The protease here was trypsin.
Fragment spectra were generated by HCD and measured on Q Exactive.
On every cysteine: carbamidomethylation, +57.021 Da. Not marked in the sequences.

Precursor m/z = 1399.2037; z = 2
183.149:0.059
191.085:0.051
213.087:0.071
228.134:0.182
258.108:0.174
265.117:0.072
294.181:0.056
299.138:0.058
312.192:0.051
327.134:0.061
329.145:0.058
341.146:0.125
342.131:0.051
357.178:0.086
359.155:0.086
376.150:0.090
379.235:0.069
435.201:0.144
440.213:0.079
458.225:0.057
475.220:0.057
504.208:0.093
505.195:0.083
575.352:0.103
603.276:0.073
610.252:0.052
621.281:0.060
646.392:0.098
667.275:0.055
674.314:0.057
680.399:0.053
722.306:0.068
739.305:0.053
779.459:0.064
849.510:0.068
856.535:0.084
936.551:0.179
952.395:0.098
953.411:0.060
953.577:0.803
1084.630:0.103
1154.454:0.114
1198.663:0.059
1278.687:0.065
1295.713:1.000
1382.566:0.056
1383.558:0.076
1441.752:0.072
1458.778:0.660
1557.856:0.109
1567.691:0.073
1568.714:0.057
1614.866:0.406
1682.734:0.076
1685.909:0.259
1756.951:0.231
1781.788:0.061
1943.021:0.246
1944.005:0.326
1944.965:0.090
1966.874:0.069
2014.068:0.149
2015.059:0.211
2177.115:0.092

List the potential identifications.
#1 VQETYYAGEAAGVYPNMPPLASTIVR, 0.99

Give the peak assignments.
y12 = 1295.713, y9 = 953.577, y13 = 1458.778, y15 = 1614.866, y16 = 1685.909, y19 = 1943.021, y17 = 1756.951, y20+i = 2015.059, b2 = 228.134, y9-NH3 = 936.551, internal QE = 258.108, y20 = 2014.068, internal QET-H2O = 341.146, y14 = 1557.856, y10 = 1084.630, y5 = 575.352, y6 = 646.392, y21 = 2177.115, b3 = 357.178, internal QET = 359.155, y8 = 856.535, b4-H2O = 440.213, b5-H2O = 603.276, internal TY = 265.117, y13-NH3 = 1441.752, internal PPLA = 379.235, y12-NH3 = 1278.687, internal YY = 327.134, b5 = 621.281, y11 = 1198.663, internal YY-CO = 299.138, internal AGEA = 329.145, b4 = 458.225

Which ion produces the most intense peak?
m/z 1295.713 is identified as y12, representing the last 12 residues (PNMPPLASTIVR), charge 1+.

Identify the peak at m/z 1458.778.
The annotation at m/z 1458.778 is y13, which stands for the last 13 residues (YPNMPPLASTIVR), charge 1+.